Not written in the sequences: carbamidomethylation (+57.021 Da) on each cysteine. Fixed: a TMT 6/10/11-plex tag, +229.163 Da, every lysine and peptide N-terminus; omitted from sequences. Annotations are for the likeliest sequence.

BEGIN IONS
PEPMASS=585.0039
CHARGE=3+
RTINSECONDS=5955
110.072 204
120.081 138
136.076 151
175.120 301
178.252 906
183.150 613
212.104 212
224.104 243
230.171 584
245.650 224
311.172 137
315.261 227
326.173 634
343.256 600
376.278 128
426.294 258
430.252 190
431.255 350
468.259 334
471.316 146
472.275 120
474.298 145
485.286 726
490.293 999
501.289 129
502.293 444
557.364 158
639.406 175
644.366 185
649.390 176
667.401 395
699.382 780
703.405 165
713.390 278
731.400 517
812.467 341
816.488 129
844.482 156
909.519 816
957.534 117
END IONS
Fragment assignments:
  175.12 y1+
  485.29 y4+
  699.38 y6+
  812.47 y7+
  909.52 y8+
  343.26 b1+
  490.29 b2+
  644.37 b4+
  731.40 b5+
  844.48 b6+
  468.26 y4-NH3+
  426.29 b2-CH4SO+
  667.40 b5-CH4SO+
  713.39 b5-H2O+
  315.26 a1+
  703.41 a5+
  816.49 a6+
  212.10 internal-PN
  311.17 internal-VPN
  326.17 internal-PLD
  230.17 cleaved tag
Possible identities: {"IM(+15.99)PGSIPLDVPNVR": "80%", "IMP(+15.99)GSIPLDVPNVR": "20%"}
The site of the modification is ambiguous.
Organism: Desulfitobacterium hafniense
Observed mass: 1751.990 Da

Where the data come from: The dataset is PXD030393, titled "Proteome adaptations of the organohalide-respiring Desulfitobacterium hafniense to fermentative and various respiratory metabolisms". Derived from Desulfitobacterium hafniense DCB-2. Conditions of this sample: strain: DCB-2; material: cells; extract: OFF-Gel peptide fraction; fraction: 05. The protease here was trypsin. Which instrument and fragmentation? Orbitrap Fusion Lumos and HCD.